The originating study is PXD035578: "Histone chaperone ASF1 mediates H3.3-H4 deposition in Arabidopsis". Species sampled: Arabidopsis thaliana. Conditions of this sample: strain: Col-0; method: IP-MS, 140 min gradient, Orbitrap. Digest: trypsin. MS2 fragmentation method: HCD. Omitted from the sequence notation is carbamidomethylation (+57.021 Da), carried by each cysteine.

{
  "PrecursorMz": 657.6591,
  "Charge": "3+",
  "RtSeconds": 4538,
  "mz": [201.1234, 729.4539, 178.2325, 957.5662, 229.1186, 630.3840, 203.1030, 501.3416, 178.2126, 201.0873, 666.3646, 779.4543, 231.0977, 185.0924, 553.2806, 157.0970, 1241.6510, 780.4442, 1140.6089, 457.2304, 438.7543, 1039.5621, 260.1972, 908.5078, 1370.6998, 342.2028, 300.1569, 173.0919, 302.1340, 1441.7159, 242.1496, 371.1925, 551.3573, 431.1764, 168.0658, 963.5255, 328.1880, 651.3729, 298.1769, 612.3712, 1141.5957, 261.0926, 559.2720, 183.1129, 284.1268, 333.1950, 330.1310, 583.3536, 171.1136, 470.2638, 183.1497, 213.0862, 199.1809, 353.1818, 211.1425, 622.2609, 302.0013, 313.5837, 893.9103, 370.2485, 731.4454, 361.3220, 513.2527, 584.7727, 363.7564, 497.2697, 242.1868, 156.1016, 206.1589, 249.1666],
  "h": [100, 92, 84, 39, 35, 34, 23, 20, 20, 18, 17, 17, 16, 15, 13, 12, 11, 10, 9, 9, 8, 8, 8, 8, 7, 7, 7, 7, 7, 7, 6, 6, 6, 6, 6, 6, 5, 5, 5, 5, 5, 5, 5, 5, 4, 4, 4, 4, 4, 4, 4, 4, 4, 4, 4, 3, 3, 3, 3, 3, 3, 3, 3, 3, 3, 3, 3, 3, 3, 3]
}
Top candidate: TEAEVAETTMEVEYLKK
How sure: fairly confident
Formula: C85H139N19O32S | Explained intensity: 16% | Cleavages seen: 11 of 16 | Stretches of unproven order: T1-E2, V12-E13, Y14-K17
Peak annotations: a2 = 203.1030; b2-H2O = 213.0862; b2 = 231.0977; b3-H2O = 284.1268; b3 = 302.1340; b4 = 431.1764; y4 = 551.3573; y6 = 779.4543; y7 = 908.5078; y8 = 1039.5621; y9 = 1140.6089; y10 = 1241.6510; y11 = 1370.6998; y12 = 1441.7159